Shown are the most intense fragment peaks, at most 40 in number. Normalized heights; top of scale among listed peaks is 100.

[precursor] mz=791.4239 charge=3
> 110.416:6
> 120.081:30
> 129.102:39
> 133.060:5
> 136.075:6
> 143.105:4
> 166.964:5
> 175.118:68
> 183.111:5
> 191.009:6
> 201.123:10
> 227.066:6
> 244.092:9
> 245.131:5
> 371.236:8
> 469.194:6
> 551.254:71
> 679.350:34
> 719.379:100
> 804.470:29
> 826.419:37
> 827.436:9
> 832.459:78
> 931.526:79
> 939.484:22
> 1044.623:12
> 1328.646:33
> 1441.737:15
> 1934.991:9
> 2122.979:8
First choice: RTLFSNIVLSGGSTLFKGFGDR, 90%
Calculated monoisotopic mass: 2371.2648 Da | Share of listed intensity explained: 85% | Bonds covered: 10 of 21 | Species: Homo sapiens | Neutral mass: 2371.250 Da | Residues whose order the peaks leave open: R1-L3, F4-N6, S10-T14, G18-D21
Assigned peaks: y1 at 175.118; y5 at 551.254; y6 at 679.350; y7 at 826.419; y8 at 939.484; y13 at 1328.646; y14 at 1441.737; y16²⁺ at 827.436; b3 at 371.236; b6 at 719.379; b7 at 832.459; b8 at 931.526; b9 at 1044.623; a7 at 804.470; int(LS-H2O) at 183.111; int(LS) at 201.123; immonium F at 120.081

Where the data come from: The sample material stems from Homo sapiens. Cleavage enzyme: trypsin. Fragmentation: HCD.